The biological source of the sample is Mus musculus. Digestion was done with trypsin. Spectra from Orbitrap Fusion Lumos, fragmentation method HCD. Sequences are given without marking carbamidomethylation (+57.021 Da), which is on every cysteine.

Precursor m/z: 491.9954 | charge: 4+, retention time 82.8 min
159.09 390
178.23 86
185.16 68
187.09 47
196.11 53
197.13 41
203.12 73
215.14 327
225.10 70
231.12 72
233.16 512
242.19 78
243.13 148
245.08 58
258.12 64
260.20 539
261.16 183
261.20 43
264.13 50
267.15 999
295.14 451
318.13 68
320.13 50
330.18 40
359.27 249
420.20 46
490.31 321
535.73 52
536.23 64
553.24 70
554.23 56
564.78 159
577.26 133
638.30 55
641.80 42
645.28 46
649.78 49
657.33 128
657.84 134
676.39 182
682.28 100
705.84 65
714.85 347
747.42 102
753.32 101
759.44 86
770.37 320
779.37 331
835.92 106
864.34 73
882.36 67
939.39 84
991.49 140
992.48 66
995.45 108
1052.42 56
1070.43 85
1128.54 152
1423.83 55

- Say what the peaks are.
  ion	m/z
y2+ +LK	260.20
y3+ +V	359.27
y4+ +M	490.31
y5+ +W	676.39
y6+ +A	747.42
y8+ +DE	991.49
y9+ +H	1128.54
y9++	564.78
y11++ +GK	657.33
y12++ +N[Deamidated]	714.85
y13++ +E	779.37
y14++ +L	835.92
b2+ +FF	295.14
b13+++	536.23
y2-H2O+	242.19
y5-NH3++	330.18
y12-H2O++	705.84
y13-H2O++	770.37
a2+	267.15
internal MV-CO	203.12
internal LE-CO	215.14
internal MV	231.12
internal FL-CO	233.16
internal LE	243.13
internal EN[Deamidated]	245.08
internal AW	258.12
internal FL	261.16
internal WM	318.13
W immonium	159.09

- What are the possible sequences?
  - FFLEN[Deamidated]GKHDEAWMVLK (confidence 99%)

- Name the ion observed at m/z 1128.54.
  m/z 1128.54 is due to y9+, that is, the last 9 residues (HDEAWMVLK), charge 1+.

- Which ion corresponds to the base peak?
  m/z 267.15 corresponds to a2+, i.e. the first 2 residues (FF), charge 1+, minus CO.